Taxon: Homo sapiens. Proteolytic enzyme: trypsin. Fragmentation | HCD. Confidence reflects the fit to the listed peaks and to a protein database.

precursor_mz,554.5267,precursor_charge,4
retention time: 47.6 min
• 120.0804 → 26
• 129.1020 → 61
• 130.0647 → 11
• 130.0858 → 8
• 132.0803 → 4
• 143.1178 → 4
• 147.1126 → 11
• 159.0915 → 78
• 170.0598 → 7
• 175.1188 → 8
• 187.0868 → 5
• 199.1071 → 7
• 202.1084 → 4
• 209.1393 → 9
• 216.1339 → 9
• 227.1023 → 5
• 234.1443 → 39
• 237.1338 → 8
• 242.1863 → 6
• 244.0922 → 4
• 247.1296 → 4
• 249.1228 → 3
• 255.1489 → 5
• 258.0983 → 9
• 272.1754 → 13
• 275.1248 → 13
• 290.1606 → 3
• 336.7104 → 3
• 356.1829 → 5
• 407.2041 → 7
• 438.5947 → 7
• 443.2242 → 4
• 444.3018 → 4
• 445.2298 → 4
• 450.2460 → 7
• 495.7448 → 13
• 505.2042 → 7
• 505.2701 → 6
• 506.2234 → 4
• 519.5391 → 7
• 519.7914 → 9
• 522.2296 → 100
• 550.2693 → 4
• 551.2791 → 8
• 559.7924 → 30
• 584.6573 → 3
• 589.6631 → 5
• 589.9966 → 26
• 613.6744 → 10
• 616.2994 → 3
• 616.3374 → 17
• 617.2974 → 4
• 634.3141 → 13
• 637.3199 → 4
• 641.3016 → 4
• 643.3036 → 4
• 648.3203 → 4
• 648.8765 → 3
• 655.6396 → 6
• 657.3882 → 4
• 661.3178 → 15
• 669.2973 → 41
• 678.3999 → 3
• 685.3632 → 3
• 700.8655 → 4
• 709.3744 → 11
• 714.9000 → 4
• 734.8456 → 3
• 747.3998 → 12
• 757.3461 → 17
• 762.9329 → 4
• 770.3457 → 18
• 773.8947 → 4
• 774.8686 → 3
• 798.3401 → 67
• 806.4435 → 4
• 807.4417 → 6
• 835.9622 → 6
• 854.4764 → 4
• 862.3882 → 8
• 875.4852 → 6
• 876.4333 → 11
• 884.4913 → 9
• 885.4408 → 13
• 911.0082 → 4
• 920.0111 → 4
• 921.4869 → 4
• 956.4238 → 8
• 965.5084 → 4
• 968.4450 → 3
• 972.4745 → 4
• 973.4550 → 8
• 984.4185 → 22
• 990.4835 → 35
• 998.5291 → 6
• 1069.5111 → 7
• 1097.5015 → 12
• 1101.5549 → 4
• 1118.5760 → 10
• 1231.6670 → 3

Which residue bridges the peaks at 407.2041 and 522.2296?
A gap of 115.0255 fits aspartate (D), residue mass 115.0269.

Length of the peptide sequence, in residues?
The peptide is 17 residues long.

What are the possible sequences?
{"RYSDFEWLKNELERDSK": "high"}

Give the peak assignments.
- 120.0804: imm(F)
- 129.1020: y1-H2O+
- 130.0858: y1-NH3+
- 147.1126: y1+
- 159.0915: imm(W)
- 216.1339: y2-H2O+
- 234.1443: y2+
- 242.1863: int. LK
- 244.0922: int. NE
- 407.2041: b3+
- 495.7448: y8++
- 505.2042: b4-NH3+
- 505.2701: y4+
- 522.2296: b4+
- 550.2693: precursor-NH3++++
- 551.2791: y9-NH3++
- 559.7924: y9++
- 616.2994: y5-H2O+
- 616.3374: y10++
- 634.3141: y5+
- 641.3016: a5+
- 661.3178: b15+++
- 669.2973: b5+
- 700.8655: y11-NH3++
- 709.3744: y11++
- 734.8456: b11++
- 747.3998: y6+
- 770.3457: a6+
- 773.8947: y12++
- 798.3401: b6+
- 876.4333: y7+
- 956.4238: a7+
- 972.4745: y8-H2O+
- 973.4550: y8-NH3+
- 984.4185: b7+
- 990.4835: y8+
- 1069.5111: a8+
- 1097.5015: b8+
- 1101.5549: y9-NH3+
- 1118.5760: y9+
- 1231.6670: y10+

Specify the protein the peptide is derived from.
Sorting nexin-12 (SNX12, Q9UMY4), residues 71 to 87.

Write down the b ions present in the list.
b3, b4, b5, b6, b7, b8, b11 and b15.

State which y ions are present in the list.
y1, y2, y4, y5, y6, y7, y8, y9, y10, y11 and y12.

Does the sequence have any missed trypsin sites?
Uncut after R1, K9 and R14; total 3.